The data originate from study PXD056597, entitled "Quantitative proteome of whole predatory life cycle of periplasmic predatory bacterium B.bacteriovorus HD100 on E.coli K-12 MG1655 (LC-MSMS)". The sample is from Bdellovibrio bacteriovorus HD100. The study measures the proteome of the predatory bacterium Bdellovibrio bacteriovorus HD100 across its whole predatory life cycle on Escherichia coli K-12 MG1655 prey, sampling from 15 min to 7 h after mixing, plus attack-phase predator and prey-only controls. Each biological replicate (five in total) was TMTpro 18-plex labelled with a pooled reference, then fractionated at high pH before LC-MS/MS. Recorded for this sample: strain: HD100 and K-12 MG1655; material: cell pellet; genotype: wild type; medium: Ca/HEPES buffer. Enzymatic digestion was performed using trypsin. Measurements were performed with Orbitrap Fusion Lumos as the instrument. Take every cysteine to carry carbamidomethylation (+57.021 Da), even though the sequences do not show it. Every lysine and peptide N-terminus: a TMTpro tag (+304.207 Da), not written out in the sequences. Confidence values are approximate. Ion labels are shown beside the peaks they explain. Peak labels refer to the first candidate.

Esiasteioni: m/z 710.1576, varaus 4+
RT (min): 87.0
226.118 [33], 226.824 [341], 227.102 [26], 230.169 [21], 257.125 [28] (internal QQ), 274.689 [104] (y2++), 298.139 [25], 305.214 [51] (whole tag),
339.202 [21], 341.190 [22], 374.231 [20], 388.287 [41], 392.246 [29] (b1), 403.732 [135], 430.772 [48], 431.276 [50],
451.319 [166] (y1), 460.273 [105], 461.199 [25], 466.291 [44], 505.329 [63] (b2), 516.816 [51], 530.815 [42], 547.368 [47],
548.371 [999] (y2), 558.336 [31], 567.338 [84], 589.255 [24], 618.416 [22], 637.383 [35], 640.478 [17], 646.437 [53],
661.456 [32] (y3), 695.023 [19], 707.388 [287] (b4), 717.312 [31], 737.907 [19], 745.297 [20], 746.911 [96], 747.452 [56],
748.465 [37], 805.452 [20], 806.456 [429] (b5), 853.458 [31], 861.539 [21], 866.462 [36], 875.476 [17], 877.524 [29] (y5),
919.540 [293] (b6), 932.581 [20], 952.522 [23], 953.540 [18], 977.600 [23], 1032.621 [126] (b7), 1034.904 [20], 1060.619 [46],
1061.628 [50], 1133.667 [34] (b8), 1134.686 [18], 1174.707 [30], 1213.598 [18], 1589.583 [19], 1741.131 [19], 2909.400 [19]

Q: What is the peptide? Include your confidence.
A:
  SISDVIITSSNAQQIVESIPK | 99%

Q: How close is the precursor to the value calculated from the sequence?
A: Referenced to the computed m/z of 710.1583, the error is -1.1 ppm.

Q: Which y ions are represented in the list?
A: y1, y2, y3 and y5.

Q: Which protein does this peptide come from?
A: Quinolinate synthase (nadA, Q6MH28), residues 120 to 140.